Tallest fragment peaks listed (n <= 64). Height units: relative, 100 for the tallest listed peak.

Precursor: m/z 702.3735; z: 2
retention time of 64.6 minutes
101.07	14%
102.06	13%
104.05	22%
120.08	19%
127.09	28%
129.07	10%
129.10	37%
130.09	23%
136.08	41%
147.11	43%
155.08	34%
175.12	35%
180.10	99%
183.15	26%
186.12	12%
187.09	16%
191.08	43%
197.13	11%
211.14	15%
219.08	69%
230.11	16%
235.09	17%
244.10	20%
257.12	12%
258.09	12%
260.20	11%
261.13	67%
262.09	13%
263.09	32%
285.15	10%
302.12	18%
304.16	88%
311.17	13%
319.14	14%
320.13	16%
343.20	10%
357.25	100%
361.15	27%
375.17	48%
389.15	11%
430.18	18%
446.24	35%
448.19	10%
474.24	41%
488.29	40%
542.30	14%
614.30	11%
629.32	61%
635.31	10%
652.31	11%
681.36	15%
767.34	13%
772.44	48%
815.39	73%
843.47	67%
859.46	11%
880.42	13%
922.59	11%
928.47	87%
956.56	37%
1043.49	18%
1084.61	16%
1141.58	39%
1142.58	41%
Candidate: M[Oxidation]ATQLAGQVMPIK
Confidence: firm
Mods: oxidation on M1; Mass error: +0.9 ppm; Intensity explained: 37%
Fragment matches: 357.25 is y3+, 219.08 is b2+, 843.47 is y8+, 772.44 is y7+, 147.11 is y1+, 191.08 is a2+, 488.29 is y4+, 129.10 is y1-H2O+, 956.56 is y9+, 155.08 is b2-CH4SO+, 130.09 is y1-NH3+, 104.05 is imm. M, 430.18 is b4-H2O+, 302.12 is b3-H2O+, 320.13 is b3+, 1084.61 is y10+, 101.07 is imm. Q, 257.12 is int(AGQ), 260.20 is y2+, 614.30 is b6-H2O+, 343.20 is int(TQL), 448.19 is b4+, 285.15 is int(GQV)
Looks chimeric with: IM[Oxidation]NVIGEPIDER, charge 2, m/z 701.36; its peaks: 175.12 is y1+, 261.13 is b2+, 304.16 is y2+, 375.17 is b3+, 474.24 is b4+, 629.32 is y5+, 815.39 is y7+, 928.47 is y8+, 1141.58 is y10+

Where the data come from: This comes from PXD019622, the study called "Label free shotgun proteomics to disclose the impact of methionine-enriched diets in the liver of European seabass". The sample is from Dicentrarchus labrax. Sample details: material: liver; time: 85 days of feeding. Protein digestion was performed with trypsin. Instrument | Q Exactive.